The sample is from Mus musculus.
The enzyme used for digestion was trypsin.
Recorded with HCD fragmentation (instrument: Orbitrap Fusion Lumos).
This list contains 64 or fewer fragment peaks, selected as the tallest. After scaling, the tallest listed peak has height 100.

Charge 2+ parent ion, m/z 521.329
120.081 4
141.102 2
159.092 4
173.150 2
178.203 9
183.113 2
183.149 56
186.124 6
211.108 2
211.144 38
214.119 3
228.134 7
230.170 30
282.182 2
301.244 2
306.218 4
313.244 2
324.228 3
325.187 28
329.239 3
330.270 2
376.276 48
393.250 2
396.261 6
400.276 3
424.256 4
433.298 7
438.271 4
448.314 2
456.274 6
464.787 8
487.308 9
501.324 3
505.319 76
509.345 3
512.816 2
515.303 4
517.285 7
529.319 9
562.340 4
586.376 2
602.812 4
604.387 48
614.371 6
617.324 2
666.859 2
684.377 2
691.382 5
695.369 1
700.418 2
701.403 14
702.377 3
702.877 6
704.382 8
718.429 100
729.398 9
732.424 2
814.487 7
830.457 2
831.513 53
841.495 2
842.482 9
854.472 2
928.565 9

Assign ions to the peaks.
{"718.429": "y4", "505.319": "y2", "183.149": "a2", "831.513": "y5", "376.276": "y1", "604.387": "y3", "211.144": "b2", "230.170": "intact tag", "325.187": "int. PLN", "701.403": "y4-NH3", "928.565": "y6", "487.308": "y2-H2O", "464.787": "y6^2+", "228.134": "int. LN", "814.487": "y5-NH3", "456.274": "y6-NH3^2+", "186.124": "int. NV-CO", "306.218": "b3-H2O", "424.256": "int. PLNV", "438.271": "b4", "214.119": "int. NV", "324.228": "b3", "700.418": "y4-H2O", "586.376": "y3-H2O", "512.816": "precursor-NH3^2+"}

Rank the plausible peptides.
IPLNVEK[TMT6plex], high

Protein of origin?
Acetyl-CoA carboxylase 1 (Acaca, Q5SWU9), residues 909 to 915.